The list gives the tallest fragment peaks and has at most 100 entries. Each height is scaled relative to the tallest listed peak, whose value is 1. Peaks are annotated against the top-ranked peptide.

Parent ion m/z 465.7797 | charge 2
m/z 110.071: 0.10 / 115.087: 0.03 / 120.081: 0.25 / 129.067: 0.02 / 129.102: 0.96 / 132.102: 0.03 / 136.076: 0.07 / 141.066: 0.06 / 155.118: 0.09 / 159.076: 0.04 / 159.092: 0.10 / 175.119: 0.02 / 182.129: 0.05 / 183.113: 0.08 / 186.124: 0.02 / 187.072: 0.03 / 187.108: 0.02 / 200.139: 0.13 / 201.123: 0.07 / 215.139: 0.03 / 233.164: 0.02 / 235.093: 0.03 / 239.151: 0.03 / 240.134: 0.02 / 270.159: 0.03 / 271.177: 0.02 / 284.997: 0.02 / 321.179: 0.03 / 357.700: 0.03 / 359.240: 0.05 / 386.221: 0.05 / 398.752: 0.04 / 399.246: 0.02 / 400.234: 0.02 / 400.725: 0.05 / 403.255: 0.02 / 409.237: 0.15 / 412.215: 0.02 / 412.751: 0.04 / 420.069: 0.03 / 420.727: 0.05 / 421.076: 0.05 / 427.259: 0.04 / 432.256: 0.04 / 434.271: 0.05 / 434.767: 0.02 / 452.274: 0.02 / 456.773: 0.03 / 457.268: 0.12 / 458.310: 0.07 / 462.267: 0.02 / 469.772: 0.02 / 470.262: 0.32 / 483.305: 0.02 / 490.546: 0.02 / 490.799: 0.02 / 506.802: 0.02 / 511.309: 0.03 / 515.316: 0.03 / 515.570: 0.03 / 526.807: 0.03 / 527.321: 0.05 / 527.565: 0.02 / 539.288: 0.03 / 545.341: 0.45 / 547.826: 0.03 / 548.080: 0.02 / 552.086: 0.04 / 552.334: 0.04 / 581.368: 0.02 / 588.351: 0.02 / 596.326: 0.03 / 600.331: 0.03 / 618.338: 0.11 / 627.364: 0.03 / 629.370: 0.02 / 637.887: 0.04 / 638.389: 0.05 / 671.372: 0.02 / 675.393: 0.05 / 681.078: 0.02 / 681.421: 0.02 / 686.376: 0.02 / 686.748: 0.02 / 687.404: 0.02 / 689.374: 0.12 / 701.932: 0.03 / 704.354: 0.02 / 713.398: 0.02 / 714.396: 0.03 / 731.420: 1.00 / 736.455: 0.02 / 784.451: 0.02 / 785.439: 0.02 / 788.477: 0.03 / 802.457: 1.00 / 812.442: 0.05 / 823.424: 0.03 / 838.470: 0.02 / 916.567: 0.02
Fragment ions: 132.10 [y1] | 159.09 [W immonium] | 182.13 [b2-H2O] | 183.11 [b2-NH3] | 187.11 [internal SV] | 200.14 [b2] | 271.18 [y2-NH3] | 357.70 [y6-NH3²⁺] | 359.24 [y3] | 386.22 [b3] | 400.23 [b7²⁺] | 456.77 [precursor-H2O²⁺] | 457.27 [precursor-NH3²⁺] | 458.31 [y4] | 545.34 [y5] | 714.40 [y6-NH3] | 731.42 [y6] | 784.45 [y7-H2O] | 785.44 [y7-NH3] | 802.46 [y7]
Top candidate: KAWSVARL
Confidence: 99%
Calculated monoisotopic mass: 929.5447 Da; Matched intensity: 43%; Cleavages seen: 6 of 7; Protein match: Albumin (ALB, P02769); Residues: 235-242; Organism: Bos taurus; Measured neutral mass: 929.545 Da; Order not shown by the fragments: A6-R7

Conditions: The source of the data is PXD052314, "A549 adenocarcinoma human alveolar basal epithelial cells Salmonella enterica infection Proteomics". Species listed for the study: Escherichia coli and Homo sapiens. Recorded for this sample: strain: A549; material: cells. Sample preparation did not include digestion with a protease. These are HCD spectra acquired on Orbitrap Exploris 480.